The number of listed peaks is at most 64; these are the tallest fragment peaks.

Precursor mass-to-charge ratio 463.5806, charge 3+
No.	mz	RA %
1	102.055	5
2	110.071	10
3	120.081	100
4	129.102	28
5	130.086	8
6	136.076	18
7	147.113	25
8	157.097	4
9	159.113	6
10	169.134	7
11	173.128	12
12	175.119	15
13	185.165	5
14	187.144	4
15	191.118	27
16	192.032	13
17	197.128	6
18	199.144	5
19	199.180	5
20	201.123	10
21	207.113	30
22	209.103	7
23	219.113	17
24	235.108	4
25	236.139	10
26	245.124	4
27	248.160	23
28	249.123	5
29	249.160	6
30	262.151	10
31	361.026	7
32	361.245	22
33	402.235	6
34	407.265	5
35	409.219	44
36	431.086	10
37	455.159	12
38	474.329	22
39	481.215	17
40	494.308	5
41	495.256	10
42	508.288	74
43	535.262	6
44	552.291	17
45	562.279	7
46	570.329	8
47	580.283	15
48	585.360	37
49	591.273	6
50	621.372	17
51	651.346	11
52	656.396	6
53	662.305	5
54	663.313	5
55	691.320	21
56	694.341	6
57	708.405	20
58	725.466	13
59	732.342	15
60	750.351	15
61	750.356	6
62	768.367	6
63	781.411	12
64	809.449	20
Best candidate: AHSQGVTSLVFSR (prob. 50%); or AHSQGVTSIVFSR (prob. 50%)
Mass alone cannot separate the I and L versions.
Observed mass: 1387.720 Da
Fragment assignments, taking the likeliest candidate: {"175.119": "y_1 +R", "262.151": "y_2 +S", "409.219": "y_3 +F", "508.288": "y_4 +V", "621.372": "y_5 +L", "708.405": "y_6 +S", "809.449": "y_7 +T", "209.103": "b_2 +AH", "481.215": "b_5 +SQG", "580.283": "b_6 +V", "768.367": "b_8 +TS", "245.124": "y_2-17", "562.279": "b_6-18", "750.351": "b_8-18", "552.291": "a_6", "129.102": "internal GV-28", "157.097": "internal GV", "173.128": "internal VT-28", "201.123": "internal VT", "207.113": "internal FS-28", "235.108": "internal FS", "110.071": "Imm-H", "120.081": "Imm-F"}

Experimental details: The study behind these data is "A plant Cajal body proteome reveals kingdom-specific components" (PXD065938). The sample analysed here came from Nicotiana benthamiana. Recorded for this sample: material: leaf nuclear fractions and isolated Cajal bodies; extract: fluorescence-activated sorted nuclei and particles, crosslink reversed; method: label-free, Orbitrap Exploris 480, top20 HCD; pooled peak list. For digestion, trypsin was used. Fragment peaks have been charge-reduced to 1+ wherever their charge could be determined.